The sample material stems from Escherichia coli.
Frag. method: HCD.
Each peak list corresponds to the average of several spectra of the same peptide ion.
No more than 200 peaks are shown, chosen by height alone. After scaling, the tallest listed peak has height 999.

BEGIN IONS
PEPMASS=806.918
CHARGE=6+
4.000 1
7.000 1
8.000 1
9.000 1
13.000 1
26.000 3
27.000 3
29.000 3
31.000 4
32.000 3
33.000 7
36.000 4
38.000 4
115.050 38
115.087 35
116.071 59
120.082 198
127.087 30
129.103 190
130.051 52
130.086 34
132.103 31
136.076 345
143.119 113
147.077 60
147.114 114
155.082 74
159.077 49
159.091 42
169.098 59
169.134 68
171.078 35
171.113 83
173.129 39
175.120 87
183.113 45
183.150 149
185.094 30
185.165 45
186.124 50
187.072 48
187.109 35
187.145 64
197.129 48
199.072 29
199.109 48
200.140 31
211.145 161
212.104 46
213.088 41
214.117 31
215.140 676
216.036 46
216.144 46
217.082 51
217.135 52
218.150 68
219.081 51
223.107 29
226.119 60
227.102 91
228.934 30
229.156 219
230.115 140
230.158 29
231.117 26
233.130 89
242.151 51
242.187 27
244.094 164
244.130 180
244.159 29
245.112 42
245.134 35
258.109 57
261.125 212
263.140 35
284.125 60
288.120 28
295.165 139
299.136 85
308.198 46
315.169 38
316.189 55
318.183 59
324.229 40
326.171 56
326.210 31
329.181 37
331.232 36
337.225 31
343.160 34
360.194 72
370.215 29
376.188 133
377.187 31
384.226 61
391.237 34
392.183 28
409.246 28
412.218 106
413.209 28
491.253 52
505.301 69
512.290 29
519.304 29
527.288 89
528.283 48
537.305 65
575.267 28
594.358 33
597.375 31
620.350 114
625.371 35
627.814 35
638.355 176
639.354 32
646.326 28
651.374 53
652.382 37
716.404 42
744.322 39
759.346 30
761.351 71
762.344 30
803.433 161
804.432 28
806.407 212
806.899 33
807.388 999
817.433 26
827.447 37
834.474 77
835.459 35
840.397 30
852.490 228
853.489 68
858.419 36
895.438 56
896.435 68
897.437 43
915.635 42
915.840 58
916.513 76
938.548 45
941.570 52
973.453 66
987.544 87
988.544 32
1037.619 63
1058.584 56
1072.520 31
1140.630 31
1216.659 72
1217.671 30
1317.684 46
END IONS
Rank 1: M(ox)AEN(deam)GRLN(deam)ALPDVLEQFIHLRAVSEATAEVDVISAAALSEQQLAK (tentative, 60%)
Annotation:
  120.082 immonium F
  129.103 y1-H2O
  130.086 y1-NH3
  147.114 y1
  155.082 b2-CH4SO
  200.140 y2-H2O
  218.150 y2
  219.081 b2
  284.125 b3-CH4SO
  331.232 y3
  716.404 y6
  803.433 y7
  804.432 y7 M+1
  840.397 b8-CH4SO
  916.513 y8
  987.544 y9
  988.544 y9 M+1
  1058.584 y10
  1216.659 y12
  1217.671 y12 M+1